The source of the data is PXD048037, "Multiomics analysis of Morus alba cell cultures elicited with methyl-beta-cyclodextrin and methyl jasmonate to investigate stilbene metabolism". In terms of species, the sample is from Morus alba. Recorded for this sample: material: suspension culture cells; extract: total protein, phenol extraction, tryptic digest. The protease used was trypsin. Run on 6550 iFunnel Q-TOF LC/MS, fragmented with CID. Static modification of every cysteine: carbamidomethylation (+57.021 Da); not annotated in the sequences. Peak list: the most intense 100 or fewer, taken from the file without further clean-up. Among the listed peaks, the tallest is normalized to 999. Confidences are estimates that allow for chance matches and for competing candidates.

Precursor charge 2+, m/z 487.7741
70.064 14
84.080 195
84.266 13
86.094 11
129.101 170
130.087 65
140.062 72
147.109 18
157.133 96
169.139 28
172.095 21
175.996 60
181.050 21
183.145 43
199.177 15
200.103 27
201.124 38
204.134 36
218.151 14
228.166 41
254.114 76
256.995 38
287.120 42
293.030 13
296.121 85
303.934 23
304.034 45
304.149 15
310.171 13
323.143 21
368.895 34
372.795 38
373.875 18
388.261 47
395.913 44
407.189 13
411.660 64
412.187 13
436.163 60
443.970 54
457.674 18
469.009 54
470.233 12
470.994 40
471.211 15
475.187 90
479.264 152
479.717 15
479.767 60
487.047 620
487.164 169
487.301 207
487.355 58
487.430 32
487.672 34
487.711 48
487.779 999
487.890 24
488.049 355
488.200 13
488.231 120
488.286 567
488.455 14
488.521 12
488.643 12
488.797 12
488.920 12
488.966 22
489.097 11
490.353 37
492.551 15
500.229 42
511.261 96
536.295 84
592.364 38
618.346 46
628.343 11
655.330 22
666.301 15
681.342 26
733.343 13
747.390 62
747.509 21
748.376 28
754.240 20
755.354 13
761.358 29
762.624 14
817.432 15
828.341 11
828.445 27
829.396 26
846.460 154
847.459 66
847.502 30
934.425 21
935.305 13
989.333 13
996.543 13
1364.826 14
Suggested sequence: KVETELGAK
Confidence: fairly high, 90%
Close rivals: -
Chemical formula: C42H75N11O15 | Mass error: -11.0 ppm | Explained intensity: 29% | Backbone bonds with an ion: 6 of 8 | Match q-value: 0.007 | Protein match: Succinate dehydrogenase subunit 5 (L484_003374, W9QQ76)
Ions assigned: 84.08 = imm. K-NH3; 86.09 = imm. L/I; 130.09 = y1-NH3; 201.12 = y2-NH3; 218.15 = y2; 388.26 = y4; 479.26 = prec-NH3++; 479.77 = prec-NH3++ 13C; 487.78 = prec++; 618.35 = y6; 747.39 = y7; 828.45 = b8; 846.46 = y8; 847.46 = y8 13C